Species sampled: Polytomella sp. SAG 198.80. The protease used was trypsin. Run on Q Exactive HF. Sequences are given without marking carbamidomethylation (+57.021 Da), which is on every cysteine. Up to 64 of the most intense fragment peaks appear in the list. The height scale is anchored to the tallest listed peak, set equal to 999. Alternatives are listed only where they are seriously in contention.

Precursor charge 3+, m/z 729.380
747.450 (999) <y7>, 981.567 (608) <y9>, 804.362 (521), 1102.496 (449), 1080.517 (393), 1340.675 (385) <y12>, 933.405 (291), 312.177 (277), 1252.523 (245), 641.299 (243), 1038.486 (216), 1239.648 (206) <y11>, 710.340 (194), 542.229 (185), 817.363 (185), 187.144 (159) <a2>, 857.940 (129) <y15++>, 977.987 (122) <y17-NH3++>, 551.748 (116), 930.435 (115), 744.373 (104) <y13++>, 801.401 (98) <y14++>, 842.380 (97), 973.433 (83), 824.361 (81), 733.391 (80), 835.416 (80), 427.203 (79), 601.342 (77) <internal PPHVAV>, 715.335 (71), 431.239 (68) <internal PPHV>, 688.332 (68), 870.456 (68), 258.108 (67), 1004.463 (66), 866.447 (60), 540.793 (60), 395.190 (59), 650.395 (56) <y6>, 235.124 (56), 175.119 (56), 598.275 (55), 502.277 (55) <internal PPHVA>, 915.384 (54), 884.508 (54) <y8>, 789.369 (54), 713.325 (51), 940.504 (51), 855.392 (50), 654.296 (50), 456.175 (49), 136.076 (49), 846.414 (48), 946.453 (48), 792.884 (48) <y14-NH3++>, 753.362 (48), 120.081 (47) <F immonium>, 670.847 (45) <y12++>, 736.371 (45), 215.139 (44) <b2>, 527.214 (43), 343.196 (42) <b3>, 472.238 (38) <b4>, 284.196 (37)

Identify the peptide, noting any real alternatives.
TLQEINFTEEPHPPHVAVK
Conf.: high

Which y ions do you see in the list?
y6, y7, y8, y9, y11, y12, y13, y14 and y15.

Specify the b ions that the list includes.
b2, b3 and b4.

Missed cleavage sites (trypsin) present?
Zero.

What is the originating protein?
Carbamoyl phosphate synthase arginine-specific large chain, chloroplastic (PPAR00522_LOCUS9383, A0A7S0YCQ4, Polytomella parva), residues 843 to 861.